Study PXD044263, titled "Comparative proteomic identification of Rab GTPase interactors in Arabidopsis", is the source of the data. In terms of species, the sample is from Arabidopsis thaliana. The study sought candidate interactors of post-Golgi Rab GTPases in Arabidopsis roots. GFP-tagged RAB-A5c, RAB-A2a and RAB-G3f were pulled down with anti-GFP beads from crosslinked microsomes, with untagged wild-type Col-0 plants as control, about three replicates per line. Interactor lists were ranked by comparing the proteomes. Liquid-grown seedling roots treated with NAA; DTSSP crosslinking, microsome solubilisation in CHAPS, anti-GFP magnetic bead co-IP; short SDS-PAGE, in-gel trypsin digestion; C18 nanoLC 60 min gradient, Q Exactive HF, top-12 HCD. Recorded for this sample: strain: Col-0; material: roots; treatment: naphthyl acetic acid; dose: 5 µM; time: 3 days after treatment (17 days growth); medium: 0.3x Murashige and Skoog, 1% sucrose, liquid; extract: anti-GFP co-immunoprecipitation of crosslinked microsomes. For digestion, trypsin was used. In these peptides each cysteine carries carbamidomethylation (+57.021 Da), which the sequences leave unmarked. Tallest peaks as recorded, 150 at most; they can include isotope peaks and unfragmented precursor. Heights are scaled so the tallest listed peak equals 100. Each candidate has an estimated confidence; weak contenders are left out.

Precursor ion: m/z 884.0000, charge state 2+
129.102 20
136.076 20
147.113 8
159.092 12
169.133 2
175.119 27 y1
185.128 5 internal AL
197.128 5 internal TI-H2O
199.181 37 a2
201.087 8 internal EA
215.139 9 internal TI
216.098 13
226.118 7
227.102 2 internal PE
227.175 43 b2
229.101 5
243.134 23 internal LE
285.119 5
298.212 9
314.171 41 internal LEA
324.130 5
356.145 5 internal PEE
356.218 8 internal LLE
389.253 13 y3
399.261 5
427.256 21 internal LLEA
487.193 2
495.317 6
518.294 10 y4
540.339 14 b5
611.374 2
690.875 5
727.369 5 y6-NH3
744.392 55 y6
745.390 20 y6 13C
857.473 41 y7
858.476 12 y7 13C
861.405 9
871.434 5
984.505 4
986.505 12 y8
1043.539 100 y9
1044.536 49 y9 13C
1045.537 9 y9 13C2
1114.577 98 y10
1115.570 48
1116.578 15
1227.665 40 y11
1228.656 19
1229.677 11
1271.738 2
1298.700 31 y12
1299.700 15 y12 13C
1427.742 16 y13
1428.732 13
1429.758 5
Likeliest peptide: LLLEALAGELPEETIR
Certainty: 0.99
Not ruled out: n/a
Modified residues: none; Formula: C79H135N19O26; Monoisotopic mass: 1765.9826 Da; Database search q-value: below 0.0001